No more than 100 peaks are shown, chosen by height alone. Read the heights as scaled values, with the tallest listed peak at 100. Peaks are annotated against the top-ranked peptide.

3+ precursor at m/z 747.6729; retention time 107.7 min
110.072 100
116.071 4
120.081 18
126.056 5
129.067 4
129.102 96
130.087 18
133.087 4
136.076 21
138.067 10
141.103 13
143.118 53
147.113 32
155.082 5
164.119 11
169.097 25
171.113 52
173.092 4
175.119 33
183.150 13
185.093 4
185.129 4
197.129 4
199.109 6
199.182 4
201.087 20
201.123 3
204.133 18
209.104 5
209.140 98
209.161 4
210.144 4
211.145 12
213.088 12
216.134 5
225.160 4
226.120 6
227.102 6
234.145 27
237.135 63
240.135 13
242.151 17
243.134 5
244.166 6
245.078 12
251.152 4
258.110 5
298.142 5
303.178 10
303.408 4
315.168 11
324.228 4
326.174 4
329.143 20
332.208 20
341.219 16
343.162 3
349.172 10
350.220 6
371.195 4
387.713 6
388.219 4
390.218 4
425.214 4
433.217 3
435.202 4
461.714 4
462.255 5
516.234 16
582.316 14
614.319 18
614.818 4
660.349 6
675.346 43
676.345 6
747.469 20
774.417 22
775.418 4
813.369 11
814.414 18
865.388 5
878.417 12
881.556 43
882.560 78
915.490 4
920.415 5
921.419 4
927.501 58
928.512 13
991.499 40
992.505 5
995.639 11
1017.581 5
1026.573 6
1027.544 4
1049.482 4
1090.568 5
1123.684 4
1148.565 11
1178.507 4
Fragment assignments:
147.113 → y1+
234.145 → y2+
349.172 → y3+
462.255 → y4+
920.415 → y8+
1049.482 → y9+
1178.507 → y10+
516.234 → b4+
813.369 → b7+
129.102 → y1-H2O+
130.087 → y1-NH3+
216.134 → y2-H2O+
298.142 → b5-H2O++
116.071 → a1+
110.072 → imm. H
921.419 → y8+ iso1
Candidate: [Acetyl]-TEKDPEAHLEEDVDELDSK
Est. probability: 0.95
Modifications: acetylation on the N-terminus; Formula: C93H145N23O41; Monoisotopic mass: 2239.9968 Da; Matched intensity: 22%; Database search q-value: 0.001; From protein: Rho GDP dissociation inhibitor beta (ARHGDIB, A0ABI7ZW65); Residues whose order the peaks leave open: T1-D4, P5-A7, H8-L9, D12-E15

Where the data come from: Sample origin: Felis catus. Experimental condition: material: brain tissue; health: healthy. Proteins were digested with trypsin. Spectra were recorded on Q Exactive HF using HCD fragmentation.